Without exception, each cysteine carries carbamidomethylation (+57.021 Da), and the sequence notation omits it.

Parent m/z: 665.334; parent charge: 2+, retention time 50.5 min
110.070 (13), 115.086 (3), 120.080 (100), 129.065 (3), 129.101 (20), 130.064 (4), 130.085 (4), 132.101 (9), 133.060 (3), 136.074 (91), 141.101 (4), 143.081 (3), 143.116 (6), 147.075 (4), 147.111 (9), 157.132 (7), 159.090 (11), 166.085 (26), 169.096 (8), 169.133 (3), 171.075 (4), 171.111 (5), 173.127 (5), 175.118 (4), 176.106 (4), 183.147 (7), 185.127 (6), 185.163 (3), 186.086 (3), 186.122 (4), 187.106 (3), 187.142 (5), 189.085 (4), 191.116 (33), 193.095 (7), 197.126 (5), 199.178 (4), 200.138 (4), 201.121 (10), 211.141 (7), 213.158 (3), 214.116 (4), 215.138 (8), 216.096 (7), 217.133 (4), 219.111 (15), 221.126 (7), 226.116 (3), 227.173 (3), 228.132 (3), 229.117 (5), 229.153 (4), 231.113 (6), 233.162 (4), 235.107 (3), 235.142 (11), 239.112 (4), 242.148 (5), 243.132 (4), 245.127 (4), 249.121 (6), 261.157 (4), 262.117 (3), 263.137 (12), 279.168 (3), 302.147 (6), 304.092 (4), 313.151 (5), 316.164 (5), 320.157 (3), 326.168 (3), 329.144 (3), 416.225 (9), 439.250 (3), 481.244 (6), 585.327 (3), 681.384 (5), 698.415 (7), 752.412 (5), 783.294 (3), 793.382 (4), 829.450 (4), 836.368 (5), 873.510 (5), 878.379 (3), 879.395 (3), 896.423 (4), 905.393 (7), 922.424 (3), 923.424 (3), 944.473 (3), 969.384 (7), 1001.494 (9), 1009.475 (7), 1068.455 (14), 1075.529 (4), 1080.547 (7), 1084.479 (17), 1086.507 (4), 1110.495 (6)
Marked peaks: [(120.080, "Imm-F"), (136.074, "Imm-Y"), (166.085, "y1"), (242.148, "int. LAG"), (302.147, "int. GLM"), (304.092, "int. MDG"), (329.144, "y2"), (585.327, "b6"), (681.384, "b7-NH3"), (698.415, "b7"), (829.450, "b8"), (944.473, "b9"), (1001.494, "b10")]
Possible identities:
1. KTNLAGLMDGYF: leaning
Neutral mass: 1328.653 Da

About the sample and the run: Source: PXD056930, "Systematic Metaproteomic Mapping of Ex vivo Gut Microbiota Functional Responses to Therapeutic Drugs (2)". Experimental condition: organism: human gut metagenome; material: feces (ex vivo cultured gut microbiota). Digestion of the proteins employed trypsin. Fragment spectra were generated by HCD and measured on Orbitrap Exploris 480.